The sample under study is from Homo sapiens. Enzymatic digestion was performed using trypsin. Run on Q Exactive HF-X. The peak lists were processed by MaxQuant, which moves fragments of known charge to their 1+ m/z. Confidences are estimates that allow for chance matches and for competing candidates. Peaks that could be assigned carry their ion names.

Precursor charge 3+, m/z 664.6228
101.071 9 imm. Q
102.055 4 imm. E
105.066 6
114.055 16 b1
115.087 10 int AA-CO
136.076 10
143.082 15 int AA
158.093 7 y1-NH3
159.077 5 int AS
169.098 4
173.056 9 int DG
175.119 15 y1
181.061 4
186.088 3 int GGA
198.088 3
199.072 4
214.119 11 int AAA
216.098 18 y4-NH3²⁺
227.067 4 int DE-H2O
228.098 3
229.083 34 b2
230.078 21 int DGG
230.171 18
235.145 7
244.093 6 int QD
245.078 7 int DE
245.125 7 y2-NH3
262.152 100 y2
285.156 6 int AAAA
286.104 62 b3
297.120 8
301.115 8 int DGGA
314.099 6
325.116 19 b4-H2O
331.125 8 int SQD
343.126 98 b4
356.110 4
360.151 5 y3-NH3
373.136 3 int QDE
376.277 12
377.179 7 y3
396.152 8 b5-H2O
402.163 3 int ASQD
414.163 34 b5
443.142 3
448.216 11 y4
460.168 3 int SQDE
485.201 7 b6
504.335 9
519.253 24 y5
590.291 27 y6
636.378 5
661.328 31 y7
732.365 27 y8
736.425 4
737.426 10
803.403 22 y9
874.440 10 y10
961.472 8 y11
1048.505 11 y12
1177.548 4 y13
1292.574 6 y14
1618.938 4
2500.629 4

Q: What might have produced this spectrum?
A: [+42.0106]-ADGGAASQDESSAAAAAAADSR
Reliability: 99%

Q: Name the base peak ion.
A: m/z 262.152 is due to y2, that is, the last 2 residues (SR), charge 1+.

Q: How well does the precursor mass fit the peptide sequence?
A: Error in ppm: +0.1 (calculated m/z 664.6227).

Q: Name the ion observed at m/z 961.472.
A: At m/z 961.472 the ion is y11, which denotes the last 11 residues (SAAAAAAADSR), charge 1+.